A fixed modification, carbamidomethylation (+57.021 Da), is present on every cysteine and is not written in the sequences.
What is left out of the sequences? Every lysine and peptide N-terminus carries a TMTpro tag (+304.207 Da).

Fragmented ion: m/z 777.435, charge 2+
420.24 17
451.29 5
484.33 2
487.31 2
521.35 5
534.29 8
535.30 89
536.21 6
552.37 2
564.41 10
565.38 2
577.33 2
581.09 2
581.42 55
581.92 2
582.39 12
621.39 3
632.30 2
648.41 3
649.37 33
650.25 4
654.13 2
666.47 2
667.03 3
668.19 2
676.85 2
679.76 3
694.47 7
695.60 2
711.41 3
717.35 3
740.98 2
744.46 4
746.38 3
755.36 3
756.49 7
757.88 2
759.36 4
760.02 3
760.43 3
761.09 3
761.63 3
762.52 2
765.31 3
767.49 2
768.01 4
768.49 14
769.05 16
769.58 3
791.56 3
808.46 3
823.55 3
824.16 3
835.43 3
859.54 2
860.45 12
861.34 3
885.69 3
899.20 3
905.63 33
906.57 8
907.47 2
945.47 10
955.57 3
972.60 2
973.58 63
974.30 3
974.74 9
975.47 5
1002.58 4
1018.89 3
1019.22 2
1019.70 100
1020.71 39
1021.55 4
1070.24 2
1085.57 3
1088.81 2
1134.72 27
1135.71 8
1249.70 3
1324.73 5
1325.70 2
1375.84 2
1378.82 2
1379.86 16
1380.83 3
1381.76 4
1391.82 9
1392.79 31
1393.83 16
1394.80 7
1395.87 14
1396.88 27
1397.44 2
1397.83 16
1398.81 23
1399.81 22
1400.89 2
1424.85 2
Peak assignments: y4 = 484.33 | y5 = 581.42 | y6 = 694.47 | y8 = 905.63 | y9 = 1019.70 | y10 = 1134.72 | b1 = 420.24 | b2 = 535.30 | b3 = 649.37 | b4 = 746.38 | b5 = 860.45 | b6 = 973.58 | b10 = 1379.86 | y5-NH3 = 564.41 | y7-NH3 = 791.56 | y9-NH3 = 1002.58 | b3-NH3 = 632.30 | b6-H2O = 955.57 | a3 = 621.39 | precursor-H2O²⁺ = 768.49 | b2 isotope = 536.21 | y5-NH3 isotope = 565.38 | b3 isotope = 650.25 | y6 isotope = 695.60 | b5 isotope = 861.34 | y8 isotope = 906.57 | y9 isotope = 1020.71 | y10 isotope = 1135.71 | b10 isotope = 1380.83
Peptide: DDNPNLPPLVR
Certainty: 99%
Bond coverage: 8 of 10; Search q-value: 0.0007; Observed mass: 1552.855 Da; Residues whose order the peaks leave open: P8-V10

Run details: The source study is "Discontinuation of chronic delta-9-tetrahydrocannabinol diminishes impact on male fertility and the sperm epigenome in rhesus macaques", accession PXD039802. Sample organism: Macaca mulatta. The sample: run type: fraction series; material: seminal fluid; mixed conditions: pre-THC, moderate THC, heavy THC and post-discontinuation samples plus pooled reference. Proteolysis: trypsin. Measurements were performed with Orbitrap Fusion as the instrument. Expect fragment mass errors of up to 0.5 m/z.